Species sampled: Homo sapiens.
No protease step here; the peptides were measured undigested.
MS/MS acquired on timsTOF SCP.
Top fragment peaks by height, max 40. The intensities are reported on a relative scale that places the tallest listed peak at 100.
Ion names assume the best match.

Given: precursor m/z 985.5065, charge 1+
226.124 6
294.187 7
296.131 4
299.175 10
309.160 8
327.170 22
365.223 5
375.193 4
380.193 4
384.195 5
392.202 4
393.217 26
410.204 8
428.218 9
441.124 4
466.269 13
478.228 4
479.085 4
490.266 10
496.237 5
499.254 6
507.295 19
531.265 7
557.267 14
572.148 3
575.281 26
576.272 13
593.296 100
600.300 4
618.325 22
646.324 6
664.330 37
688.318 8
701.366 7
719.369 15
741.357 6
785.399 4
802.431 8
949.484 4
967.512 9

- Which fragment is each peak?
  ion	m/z
y4	496.24
y5	593.30
y6	664.33
b4	393.22
b5	490.27
b6	618.33
b7	719.37
y4-H2O	478.23
y5-H2O	575.28
y5-NH3	576.27
y6-H2O	646.32
b4-H2O	375.19
b6-H2O	600.30
b7-H2O	701.37
b8-H2O	802.43
a3	294.19
a4	365.22
p-H2O	967.51
internal PQT-H2O	309.16
internal PQT	327.17
internal PQTT	428.22
internal PIAPQ	507.30

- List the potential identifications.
  - [Gln->pyro-Glu]-QPIAPQTTF - 0.99